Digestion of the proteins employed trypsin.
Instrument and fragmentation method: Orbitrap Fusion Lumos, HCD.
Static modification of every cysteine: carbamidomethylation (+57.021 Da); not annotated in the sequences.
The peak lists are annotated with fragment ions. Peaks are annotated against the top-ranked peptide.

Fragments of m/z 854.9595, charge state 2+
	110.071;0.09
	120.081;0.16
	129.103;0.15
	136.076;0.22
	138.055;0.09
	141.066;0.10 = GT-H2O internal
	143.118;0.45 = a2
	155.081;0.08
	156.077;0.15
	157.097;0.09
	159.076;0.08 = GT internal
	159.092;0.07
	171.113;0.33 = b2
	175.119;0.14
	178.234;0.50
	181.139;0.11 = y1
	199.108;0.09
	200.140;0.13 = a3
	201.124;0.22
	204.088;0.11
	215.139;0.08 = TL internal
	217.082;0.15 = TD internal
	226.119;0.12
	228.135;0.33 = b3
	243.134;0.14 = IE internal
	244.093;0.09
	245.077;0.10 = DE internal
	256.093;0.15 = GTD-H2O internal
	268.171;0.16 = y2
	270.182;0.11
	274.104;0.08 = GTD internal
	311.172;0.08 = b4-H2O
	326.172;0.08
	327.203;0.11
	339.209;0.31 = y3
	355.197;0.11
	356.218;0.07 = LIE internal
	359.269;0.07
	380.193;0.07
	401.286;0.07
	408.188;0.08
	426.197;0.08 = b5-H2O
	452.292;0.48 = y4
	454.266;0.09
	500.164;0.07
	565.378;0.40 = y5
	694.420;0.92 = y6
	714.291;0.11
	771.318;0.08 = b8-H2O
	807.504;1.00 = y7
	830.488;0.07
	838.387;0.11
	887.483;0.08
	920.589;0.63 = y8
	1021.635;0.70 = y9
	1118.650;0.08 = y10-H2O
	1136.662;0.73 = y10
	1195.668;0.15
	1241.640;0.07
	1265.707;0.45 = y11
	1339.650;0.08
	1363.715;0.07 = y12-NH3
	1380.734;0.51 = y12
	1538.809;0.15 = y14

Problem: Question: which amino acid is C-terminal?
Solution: Arginine, R.

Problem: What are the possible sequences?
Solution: GLGTDEDTLIEILASR[+6.0201], 0.99

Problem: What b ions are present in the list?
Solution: b2 and b3.